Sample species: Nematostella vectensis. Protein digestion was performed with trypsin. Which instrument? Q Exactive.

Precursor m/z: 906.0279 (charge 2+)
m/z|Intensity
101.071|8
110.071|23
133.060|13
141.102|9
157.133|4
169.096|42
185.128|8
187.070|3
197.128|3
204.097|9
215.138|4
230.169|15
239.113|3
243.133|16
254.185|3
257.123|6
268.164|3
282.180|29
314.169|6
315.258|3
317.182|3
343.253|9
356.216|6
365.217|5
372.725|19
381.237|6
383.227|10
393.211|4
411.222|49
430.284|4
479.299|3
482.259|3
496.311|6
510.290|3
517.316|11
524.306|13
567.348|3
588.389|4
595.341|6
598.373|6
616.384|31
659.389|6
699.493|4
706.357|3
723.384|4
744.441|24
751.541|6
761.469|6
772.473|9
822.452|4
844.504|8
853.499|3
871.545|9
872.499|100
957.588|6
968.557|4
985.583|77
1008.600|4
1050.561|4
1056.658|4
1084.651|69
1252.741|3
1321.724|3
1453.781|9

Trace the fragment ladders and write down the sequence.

Neutral precursor mass: 1810.041 Da, from m/z 906.0279 at charge 2+.

The y series is read from the C-terminus and starts from water plus a proton (19.018):
y1 133.060: +114.042 = N
y2 204.097: +71.037 = A
y3 317.182: +113.085 = L/I
Gap from the last y ion to MH+: 1493.87 = a gap that this step does not resolve

Beginning at a proton (1.007), read the b ions from the N-terminus:
b1 343.253: +342.246 = L/I with the terminal +229.16
b2 430.284: +87.031 = S
b3 517.316: +87.032 = S
b4 616.384: +99.068 = V
b5 744.441: +128.057 = Q
b6 872.499: +128.058 = Q
b7 985.583: +113.084 = L/I
b8 1084.651: +99.068 = V
b10 1252.741: +168.090 = a gap consistent with A + P

The complement of y 317.182 lies 242.13 from b 1252.741: a gap consistent with E + L/I

Partial sequence: (tmt)-LSSVQQLV[gap 168.090][gap 242.13]LAN. Mass does not tell L from I, so L stands for either.

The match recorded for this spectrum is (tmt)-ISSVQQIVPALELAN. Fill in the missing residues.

- PA: calculated 168.090, observed 168.090
- LE: calculated 242.127, observed 242.13
The whole peptide comes to 1810.040 Da, against 1810.041 measured.

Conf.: 0.99
Identified fragments: imm(Q) 101.071 | y(1) 133.060 | int(PA-CO) 141.102 | int(AL-CO) 157.133 | int(PA) 169.096 | int(AL) 185.128 | y(2)-NH3 187.070 | int(VP) 197.128 | y(2) 204.097 | int(LE-CO) 215.138 | whole tag 230.169 | int(LE) 243.133 | int(QQ) 257.123 | int(VPA) 268.164 | int(PAL) 282.180 | int(ALE) 314.169 | a(1) 315.258 | y(3) 317.182 | b(1) 343.253 | int(LEL) 356.216 | int(PALE) 411.222 | b(2) 430.284 | b(3) 517.316 | int(PALEL) 524.306 | a(4) 588.389 | int(PALELA) 595.341 | b(4)-H2O 598.373 | b(4) 616.384 | b(5) 744.441 | a(6) 844.504 | b(6) 872.499 | a(7) 957.588 | b(7)-NH3 968.557 | b(7) 985.583 | a(8) 1056.658 | b(8) 1084.651 | b(10) 1252.741